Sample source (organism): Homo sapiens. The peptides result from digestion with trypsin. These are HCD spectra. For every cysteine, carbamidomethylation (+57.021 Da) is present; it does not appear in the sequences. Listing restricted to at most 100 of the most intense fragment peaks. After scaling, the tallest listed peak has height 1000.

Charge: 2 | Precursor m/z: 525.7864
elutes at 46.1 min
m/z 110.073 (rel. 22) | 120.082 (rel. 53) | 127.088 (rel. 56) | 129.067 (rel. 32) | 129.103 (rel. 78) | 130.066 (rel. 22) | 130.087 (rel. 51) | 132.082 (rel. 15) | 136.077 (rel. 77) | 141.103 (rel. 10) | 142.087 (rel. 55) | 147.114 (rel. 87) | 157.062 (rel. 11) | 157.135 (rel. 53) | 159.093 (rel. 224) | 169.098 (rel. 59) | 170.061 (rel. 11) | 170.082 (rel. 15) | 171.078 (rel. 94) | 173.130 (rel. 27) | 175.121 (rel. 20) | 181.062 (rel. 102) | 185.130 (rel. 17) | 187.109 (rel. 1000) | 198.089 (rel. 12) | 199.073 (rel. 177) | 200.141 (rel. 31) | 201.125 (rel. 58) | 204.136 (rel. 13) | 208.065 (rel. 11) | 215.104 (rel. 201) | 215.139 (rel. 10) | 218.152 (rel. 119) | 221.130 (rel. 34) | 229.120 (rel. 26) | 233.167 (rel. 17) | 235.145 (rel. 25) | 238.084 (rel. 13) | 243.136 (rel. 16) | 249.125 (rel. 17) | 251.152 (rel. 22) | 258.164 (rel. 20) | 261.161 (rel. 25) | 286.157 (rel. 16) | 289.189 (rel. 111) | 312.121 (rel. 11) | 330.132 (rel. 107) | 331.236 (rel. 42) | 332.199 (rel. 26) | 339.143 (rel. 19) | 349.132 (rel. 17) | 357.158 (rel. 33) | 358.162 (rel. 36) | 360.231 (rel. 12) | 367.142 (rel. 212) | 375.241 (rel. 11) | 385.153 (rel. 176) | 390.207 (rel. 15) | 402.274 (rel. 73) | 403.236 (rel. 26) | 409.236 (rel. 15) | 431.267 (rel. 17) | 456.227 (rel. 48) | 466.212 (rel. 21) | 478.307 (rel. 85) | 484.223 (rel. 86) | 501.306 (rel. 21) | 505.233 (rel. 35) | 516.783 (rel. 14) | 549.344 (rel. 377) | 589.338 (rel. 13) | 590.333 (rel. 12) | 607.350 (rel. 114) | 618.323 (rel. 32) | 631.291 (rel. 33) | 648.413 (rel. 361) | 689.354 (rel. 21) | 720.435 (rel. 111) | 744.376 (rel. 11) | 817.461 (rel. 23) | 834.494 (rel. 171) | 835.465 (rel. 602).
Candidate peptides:
1. (ac)-SSWVFIAAK: 0.99
PTMs: acetylation on the N-terminus; Elemental formula: C51H75N11O13; Monoisotopic mass: 1049.5546 Da; Precursor error: +3.5 ppm; From protein: Protein FAM3B (FAM3B, P58499); Location: 186-194; Protein's organism: Homo sapiens; Measured neutral mass: 1049.558 Da; Residues the ladder does not order: S1-S2
Marked peaks: 147.11 = y1, 218.15 = y2, 289.19 = y3, 402.27 = y4, 549.34 = y5, 648.41 = y6, 834.49 = y7, 129.10 = y1-H2O, 130.09 = y1-NH3, 200.14 = y2-H2O, 201.13 = y2-NH3, 817.46 = y7-NH3, 409.24 = y7-NH3++, 199.07 = b2-H2O, 385.15 = b3-H2O, 484.22 = b4-H2O, 631.29 = b5-H2O, 744.38 = b6-H2O, 516.78 = p-H2O++, 332.20 = internal FIA, 360.23 = internal VFI, 403.24 = internal FIAA, 431.27 = internal VFIA, 120.08 = imm. F, 159.09 = imm. W